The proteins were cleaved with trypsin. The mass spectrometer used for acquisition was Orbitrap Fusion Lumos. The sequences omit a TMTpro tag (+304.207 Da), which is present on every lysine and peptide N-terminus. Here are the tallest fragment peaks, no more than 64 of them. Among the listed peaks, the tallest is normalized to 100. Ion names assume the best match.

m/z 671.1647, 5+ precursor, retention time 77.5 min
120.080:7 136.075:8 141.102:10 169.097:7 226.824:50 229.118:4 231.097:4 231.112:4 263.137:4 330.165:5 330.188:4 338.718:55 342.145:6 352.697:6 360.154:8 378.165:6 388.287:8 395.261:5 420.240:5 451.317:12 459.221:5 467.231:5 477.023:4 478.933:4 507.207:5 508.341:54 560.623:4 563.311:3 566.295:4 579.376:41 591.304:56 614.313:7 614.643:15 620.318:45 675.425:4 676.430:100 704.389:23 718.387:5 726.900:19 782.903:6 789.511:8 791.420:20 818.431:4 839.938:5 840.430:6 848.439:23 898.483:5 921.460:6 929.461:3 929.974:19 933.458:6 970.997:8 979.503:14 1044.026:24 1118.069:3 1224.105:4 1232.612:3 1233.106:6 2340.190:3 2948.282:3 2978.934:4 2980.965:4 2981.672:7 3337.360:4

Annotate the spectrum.
y1 +K: 451.317
y2 +G: 508.341
y3 +A: 579.376
y4 +P: 676.430
y4 2+: 338.718
y5 +L: 789.511
y5 2+: 395.261
b1 +D: 420.240
b3 +GN: 591.304
b4 +I: 704.389
b5 +N: 818.431
b6 +D: 933.458
b8 2+ +SK: 726.900
b9 2+ +E: 791.420
b10 2+ +N: 848.439
b11 2+ +Y: 929.974
b12 2+ +V: 979.503
b13 2+ +E: 1044.026
b16 2+ +FTE: 1232.612
b8-NH3 2+: 718.387
b9-NH3 2+: 782.903
b11-NH3 2+: 921.460
b12-NH3 2+: 970.997
b16-NH3 2+: 1224.105
a3: 563.311
int. PA-CO: 141.102
int. PA: 169.097
int. VE: 229.118
int. TE: 231.097
int. YV: 263.137
int. TEV: 330.165
int. EFT-H2O: 360.154
int. EFT: 378.165
int. EFTE: 507.207
F immonium: 120.080
Y immonium: 136.075
b16 2+ iso1: 1233.106

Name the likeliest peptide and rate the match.
  DGNINDSKENYVEFTEVLPAGK, 99%

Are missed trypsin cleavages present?
The chain stayed uncut after K8, which makes 1.

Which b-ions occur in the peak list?
b1, b3, b4, b5, b6, b8, b9, b10, b11, b12, b13 and b16.

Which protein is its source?
Signal peptidase I (lepB, Q6MPK1), residues 149 to 170.

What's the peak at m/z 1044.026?
At m/z 1044.026 the ion is b13 2+, which denotes the first 13 residues (DGNINDSKENYVE), charge 2+.